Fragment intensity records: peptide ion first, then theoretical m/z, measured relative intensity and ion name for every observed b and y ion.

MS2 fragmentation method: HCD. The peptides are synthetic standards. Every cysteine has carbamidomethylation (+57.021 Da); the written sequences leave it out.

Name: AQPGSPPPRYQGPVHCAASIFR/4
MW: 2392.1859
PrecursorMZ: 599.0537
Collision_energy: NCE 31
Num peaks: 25
175.119 6 y1
200.103 28 b2
322.187 5 y2
481.237 9 y8(2+)
522.303 3 y4
579.298 3 y10(2+)
586.967 2 y15(3+)
593.341 11 y5
607.809 4 y11(2+)
619.318 10 y16(3+)
651.669 37 y17(3+)
664.378 8 y6
680.679 12 y18(3+)
699.686 14 y19(3+)
716.870 2 b14(2+)
732.037 73 y20(3+)
732.367 100 b8
785.400 3 b15(2+)
824.408 12 y7
879.946 3 y15(2+)
928.473 10 y16(2+)
961.467 4 y8
976.999 11 y17(2+)
1020.515 3 y18(2+)
1049.026 7 y19(2+)

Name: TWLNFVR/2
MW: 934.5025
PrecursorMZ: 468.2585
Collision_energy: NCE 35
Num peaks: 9
175.119 10 y1
274.187 3 y2
288.134 28 b2
401.218 1 b3
417.735 1 y6(2+)
421.256 7 y3
535.299 32 y4
648.383 100 y5
834.462 5 y6

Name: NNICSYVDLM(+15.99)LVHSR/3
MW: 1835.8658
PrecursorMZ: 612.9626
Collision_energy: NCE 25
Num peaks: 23
175.119 2 y1
229.093 43 b2
262.151 5 y2
342.177 20 b3
399.210 11 y3
436.245 3 y7(2+)
493.758 5 y8(2+)
498.278 5 y4
502.208 2 b4
543.292 12 y9(2+)
611.362 5 y5
624.824 15 y10(2+)
668.340 41 y11(2+)
748.355 100 y12(2+)
758.398 5 y6
804.897 50 y13(2+)
861.919 4 y14(2+)
871.482 3 y7
966.399 1 b8
986.509 8 y8
1085.577 4 y9
1248.641 1 y10
1335.673 2 y11

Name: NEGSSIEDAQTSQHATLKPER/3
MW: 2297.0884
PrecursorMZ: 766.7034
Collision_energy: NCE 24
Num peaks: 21
175.119 3 y1
244.093 46 b2
301.114 7 b3
388.146 13 b4
401.214 4 y3
475.178 4 b5
529.309 2 y4
583.817 1 y10(2+)
588.262 2 b6
634.341 4 y11(2+)
698.371 4 y12(2+)
733.889 12 y13(2+)
743.441 2 y6
791.403 24 y14(2+)
814.478 2 y7
855.924 61 y15(2+)
912.466 24 y16(2+)
955.982 35 y17(2+)
999.498 21 y18(2+)
1028.009 100 y19(2+)
1092.530 1 y20(2+)

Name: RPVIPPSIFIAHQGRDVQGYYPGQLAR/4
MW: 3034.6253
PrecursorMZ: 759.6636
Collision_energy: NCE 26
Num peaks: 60
175.119 15 y1
246.156 2 y2
282.187 5 b5(2+)
321.190 35 y6(2+)
353.230 2 b3
359.240 2 y3
374.229 2 b7(2+)
402.722 9 y7(2+)
430.771 9 b8(2+)
466.314 22 b4
504.305 29 b9(2+)
544.320 11 y5
557.326 2 b15(3+)
560.847 14 b10(2+)
576.793 2 y10(2+)
595.669 9 b16(3+)
596.366 1 b11(2+)
615.643 17 y16(3+)
628.692 10 b17(3+)
639.322 10 y17(3+)
641.373 100 y6
664.896 7 b12(2+)
671.378 24 b18(3+)
677.017 10 y18(3+)
690.385 25 b19(3+)
726.040 13 y19(3+)
728.925 16 b13(2+)
744.739 42 b20(3+)
747.451 25 b7
761.892 2 y13(2+)
763.734 3 y20(3+)
790.402 25 y14(2+)
799.094 33 b21(3+)
804.436 21 y7
825.096 2 y22(3+)
831.445 2 b22(3+)
850.452 4 b23(3+)
854.432 37 y15(2+)
857.447 34 y23(3+)
860.535 45 b8
893.000 3 b16(2+)
922.961 58 y16(2+)
942.534 6 b17(2+)
958.480 52 y17(2+)
967.500 4 y8
1006.563 3 b18(2+)
1007.604 27 b9
1015.022 27 y18(2+)
1024.521 17 y9
1035.074 5 b19(2+)
1088.556 20 y19(2+)
1116.605 8 b20(2+)
1120.688 8 b10
1152.580 3 y10
1188.614 3 y21(2+)
1191.725 14 b11
1198.137 10 b21(2+)
1237.140 5 y22(2+)
1251.648 3 y11
1285.667 3 y23(2+)

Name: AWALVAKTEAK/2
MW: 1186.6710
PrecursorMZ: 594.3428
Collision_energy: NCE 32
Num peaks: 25
147.113 13 y1
218.150 24 y2
258.124 100 b2
288.671 1 y5(2+)
324.190 1 y6(2+)
329.161 77 b3
347.193 4 y3
373.724 6 y7(2+)
430.266 8 y8(2+)
442.245 15 b4
448.240 21 y4
465.785 22 y9(2+)
541.313 6 b5
558.824 13 y10(2+)
576.335 17 y5
612.350 3 b6
647.372 61 y6
740.445 1 b7
746.441 65 y7
841.493 4 b8
859.525 47 y8
930.562 83 y9
970.536 4 b9
1041.573 2 b10
1116.641 1 y10

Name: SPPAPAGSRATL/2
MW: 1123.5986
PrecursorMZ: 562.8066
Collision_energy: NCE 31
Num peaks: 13
185.092 25 b2
282.145 14 b3
353.182 17 b4
386.719 17 y8(2+)
422.238 2 y9(2+)
460.288 1 y4
470.764 4 y10(2+)
519.291 36 y11(2+)
604.341 4 y6
675.378 6 y7
772.431 71 y8
843.468 17 y9
940.521 100 y10